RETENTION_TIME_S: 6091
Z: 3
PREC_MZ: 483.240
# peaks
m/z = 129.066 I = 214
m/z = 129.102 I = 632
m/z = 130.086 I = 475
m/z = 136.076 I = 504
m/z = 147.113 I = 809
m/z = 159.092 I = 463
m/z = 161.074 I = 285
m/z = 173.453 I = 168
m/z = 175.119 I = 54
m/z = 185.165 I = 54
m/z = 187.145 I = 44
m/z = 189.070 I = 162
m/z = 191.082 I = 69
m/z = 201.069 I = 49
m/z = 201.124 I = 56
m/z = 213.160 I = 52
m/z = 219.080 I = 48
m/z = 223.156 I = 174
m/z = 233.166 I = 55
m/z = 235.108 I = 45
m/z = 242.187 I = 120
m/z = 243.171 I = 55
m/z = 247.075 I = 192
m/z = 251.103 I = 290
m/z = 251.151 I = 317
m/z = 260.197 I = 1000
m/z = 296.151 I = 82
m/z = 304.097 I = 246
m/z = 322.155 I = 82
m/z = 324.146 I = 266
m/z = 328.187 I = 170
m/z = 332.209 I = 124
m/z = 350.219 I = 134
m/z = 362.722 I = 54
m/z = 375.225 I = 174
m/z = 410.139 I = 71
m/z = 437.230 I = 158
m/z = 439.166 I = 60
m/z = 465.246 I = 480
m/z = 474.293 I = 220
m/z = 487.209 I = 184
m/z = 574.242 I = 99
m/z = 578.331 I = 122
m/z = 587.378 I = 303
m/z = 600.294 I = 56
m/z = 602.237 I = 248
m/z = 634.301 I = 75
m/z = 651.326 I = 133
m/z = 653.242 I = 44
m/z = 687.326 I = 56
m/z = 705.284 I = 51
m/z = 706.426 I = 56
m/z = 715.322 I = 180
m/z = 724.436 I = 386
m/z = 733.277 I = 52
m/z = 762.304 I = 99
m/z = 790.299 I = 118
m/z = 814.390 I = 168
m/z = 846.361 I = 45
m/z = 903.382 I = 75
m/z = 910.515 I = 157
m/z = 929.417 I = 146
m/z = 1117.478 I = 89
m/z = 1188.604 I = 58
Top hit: AGMDYWHLVDLK
Match probability: 99%
Mods: none
Formula: C67H98N16O18S
Share of listed intensity explained: 79%
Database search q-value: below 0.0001
Source protein: Putative tRNA (cytidine(34)-2'-O)-methyltransferase (HMPREF0397_1361, D5RDS6)
Residues the ladder does not order: A1-G2, D4-Y5
Assigned peaks: 129.066 b2 | 129.102 y1-18 | 130.086 y1-17 | 136.076 imm. Y | 147.113 y1 | 159.092 imm. W | 161.074 int GM-28 | 185.165 int LV-28 | 189.070 int GM | 213.160 int LV | 219.080 int MD-28 | 223.156 int HL-28 | 242.187 y2-18 | 243.171 y2-17 | 247.075 int MD | 251.151 int HL | 260.197 y2 | 296.151 int WH-28 | 304.097 int GMD | 324.146 int WH | 328.187 int LVD | 350.219 int HLV | 362.722 y6(2+) | 375.225 y3 | 410.139 int MDY | 437.230 int WHL | 465.246 int HLVD | 474.293 y4 | 487.209 int YWH | 587.378 y5 | 600.294 int YWHL | 602.237 int DYWH | 651.326 y10-18(2+) | 706.426 y6-18 | 724.436 y6 | 910.515 y7 | 1188.604 y9

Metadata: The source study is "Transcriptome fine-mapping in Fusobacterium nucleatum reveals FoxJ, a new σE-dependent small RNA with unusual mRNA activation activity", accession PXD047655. Taxonomy: Fusobacterium nucleatum subsp. nucleatum ATCC 23726. enzyme=trypsin. Acquisition: HCD on Orbitrap Fusion.